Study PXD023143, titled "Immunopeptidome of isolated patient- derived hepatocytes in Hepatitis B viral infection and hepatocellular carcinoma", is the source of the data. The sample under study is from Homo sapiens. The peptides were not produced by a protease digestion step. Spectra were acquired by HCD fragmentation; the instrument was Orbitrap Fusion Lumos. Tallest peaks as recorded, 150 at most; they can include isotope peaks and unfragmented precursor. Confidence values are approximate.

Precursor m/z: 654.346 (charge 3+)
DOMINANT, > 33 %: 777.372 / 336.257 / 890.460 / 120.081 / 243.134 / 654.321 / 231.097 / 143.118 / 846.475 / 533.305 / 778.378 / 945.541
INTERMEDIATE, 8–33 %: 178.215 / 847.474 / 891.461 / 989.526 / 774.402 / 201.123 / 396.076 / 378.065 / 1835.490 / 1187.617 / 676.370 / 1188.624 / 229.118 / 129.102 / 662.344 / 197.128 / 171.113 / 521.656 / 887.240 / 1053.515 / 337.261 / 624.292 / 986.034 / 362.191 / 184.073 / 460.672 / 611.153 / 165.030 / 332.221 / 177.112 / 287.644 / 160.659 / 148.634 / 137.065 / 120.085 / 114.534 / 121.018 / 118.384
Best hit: AVFVDLEPTVIDEVRTGT (highly likely)
Modified residues: none
Elemental formula: C87H141N21O30
Monoisotopic mass: 1960.0153 Da
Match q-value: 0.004
Peak annotations: y7 at 777.372; y8 at 890.460; immonium F at 120.081; a2 at 143.118; y5 at 533.305; y7 isotope at 778.378; y8 isotope at 891.461; y9 at 989.526; b7 at 774.402; y11 at 1187.617; y11 isotope at 1188.624; y6 at 662.344; b2 at 171.113